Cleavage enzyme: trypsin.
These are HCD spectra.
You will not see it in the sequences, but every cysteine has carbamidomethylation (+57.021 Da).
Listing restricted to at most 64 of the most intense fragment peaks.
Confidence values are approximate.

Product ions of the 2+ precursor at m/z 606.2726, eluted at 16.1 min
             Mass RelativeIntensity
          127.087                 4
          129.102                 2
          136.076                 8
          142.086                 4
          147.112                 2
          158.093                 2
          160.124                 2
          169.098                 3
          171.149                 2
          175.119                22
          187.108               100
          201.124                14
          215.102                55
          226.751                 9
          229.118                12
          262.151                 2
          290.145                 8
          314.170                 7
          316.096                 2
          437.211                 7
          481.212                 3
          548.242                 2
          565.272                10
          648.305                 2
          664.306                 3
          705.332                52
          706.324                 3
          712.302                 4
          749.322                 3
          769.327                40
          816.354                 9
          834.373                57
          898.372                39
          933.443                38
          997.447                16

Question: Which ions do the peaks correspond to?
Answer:
175.12 → y1 +R
290.15 → y2 +D
437.21 → y3 +F
565.27 → y4 +Q
712.30 → y5 +M(ox)
769.33 → y6 +G
898.37 → y7 +E
997.45 → y8 +V
215.10 → b2 +DV
314.17 → b3 +V
158.09 → y1-NH3
548.24 → y4-NH3
648.31 → y5-CH4SO
705.33 → y6-CH4SO
834.37 → y7-CH4SO
933.44 → y8-CH4SO
187.11 → a2
201.12 → internal-VE-CO
229.12 → internal-VE

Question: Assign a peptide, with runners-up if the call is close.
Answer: {"DVVEGM(ox)QFDR": 0.99}

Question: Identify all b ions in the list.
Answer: b2 and b3.

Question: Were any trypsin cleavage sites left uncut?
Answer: Count: 0.